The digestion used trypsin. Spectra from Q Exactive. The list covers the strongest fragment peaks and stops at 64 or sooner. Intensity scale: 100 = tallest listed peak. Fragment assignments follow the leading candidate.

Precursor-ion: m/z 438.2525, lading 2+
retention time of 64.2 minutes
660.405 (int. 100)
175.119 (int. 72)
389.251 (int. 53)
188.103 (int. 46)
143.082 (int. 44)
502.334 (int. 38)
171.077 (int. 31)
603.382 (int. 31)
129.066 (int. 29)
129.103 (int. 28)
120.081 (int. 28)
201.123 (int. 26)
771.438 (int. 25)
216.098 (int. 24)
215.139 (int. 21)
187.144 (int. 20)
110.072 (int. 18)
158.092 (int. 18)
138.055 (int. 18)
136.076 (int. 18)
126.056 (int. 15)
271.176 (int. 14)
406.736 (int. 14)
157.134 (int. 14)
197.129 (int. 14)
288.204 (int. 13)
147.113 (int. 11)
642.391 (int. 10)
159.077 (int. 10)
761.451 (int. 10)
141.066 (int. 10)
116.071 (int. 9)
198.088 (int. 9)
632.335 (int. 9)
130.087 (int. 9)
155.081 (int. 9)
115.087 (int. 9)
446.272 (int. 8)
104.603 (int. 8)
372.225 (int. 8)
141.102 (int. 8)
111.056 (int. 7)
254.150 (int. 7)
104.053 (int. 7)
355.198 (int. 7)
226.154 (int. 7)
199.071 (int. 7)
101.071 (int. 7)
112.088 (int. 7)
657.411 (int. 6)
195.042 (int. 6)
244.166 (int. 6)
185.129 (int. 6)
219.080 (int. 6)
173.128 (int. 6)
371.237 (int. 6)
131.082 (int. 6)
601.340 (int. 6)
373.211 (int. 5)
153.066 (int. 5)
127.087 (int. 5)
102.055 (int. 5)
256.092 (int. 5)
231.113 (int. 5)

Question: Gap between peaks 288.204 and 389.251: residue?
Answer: Measured gap 101.047 versus residue mass 101.048: a match to threonine (T).

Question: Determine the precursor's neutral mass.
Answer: That works out to 874.490 Da: (m/z − 1.00728) × 2.

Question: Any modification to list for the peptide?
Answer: No modifications to list.

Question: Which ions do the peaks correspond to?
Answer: 112.088 (immonium R-NH3), 131.082 (int(TG-CO)), 141.066 (int(TG-H2O)), 158.092 (y1-NH3), 159.077 (int(TG)), 175.119 (y1), 187.144 (int(TL-CO)), 188.103 (a2), 197.129 (int(TL-H2O)), 198.088 (b2-H2O), 199.071 (b2-NH3), 215.139 (int(TL)), 216.098 (b2), 256.092 (b3-NH3), 271.176 (y2-NH3), 288.204 (y2), 371.237 (y3-H2O), 372.225 (y3-NH3), 373.211 (int(TGTL)), 389.251 (y3), 502.334 (y4), 603.382 (y5), 642.391 (y6-H2O), 660.405 (y6), 761.451 (y7)

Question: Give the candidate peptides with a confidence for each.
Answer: NTGTLTLR
Assignment confidence: 0.99
Other candidates: -

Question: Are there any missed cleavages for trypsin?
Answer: No.